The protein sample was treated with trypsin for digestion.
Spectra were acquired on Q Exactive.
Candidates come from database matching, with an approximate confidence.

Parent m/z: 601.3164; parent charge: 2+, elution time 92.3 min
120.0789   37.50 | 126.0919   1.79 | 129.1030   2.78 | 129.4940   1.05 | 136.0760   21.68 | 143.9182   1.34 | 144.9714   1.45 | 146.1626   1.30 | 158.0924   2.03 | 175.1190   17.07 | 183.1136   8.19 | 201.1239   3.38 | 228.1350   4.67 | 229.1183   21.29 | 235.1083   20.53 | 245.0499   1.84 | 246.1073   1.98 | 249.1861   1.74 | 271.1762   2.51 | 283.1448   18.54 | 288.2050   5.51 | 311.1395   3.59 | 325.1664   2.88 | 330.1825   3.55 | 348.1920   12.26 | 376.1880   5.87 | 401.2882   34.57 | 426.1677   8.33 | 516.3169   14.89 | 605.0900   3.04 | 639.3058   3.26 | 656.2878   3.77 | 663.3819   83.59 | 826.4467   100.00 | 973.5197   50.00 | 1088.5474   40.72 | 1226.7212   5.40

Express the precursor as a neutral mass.
First m/z − 1.00728, then × 2: 1200.618 Da.

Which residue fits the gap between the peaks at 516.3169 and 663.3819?
That is a gap of 147.0650, so it matches phenylalanine (F) (residue mass 147.0684).

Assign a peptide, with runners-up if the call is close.
LN(deam)FYFDLLR
Probability: 99%

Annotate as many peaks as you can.
175.1190 y1, 288.2050 y2, 401.2882 y3, 516.3169 y4, 663.3819 y5, 826.4467 y6, 973.5197 y7, 1088.5474 y8, 229.1183 b2, 376.1880 b3, 158.0924 y1-NH3, 271.1762 y2-NH3, 201.1239 a2, 348.1920 a3, 283.1448 int FY-CO, 311.1395 int FY, 426.1677 int N(deam)FY, 120.0789 imm. F, 136.0760 imm. Y

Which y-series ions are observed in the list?
y1, y2, y3, y4, y5, y6, y7 and y8.

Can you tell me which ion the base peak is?
The ion at m/z 826.4467 is y6, corresponding to the last 6 residues (YFDLLR), charge 1+.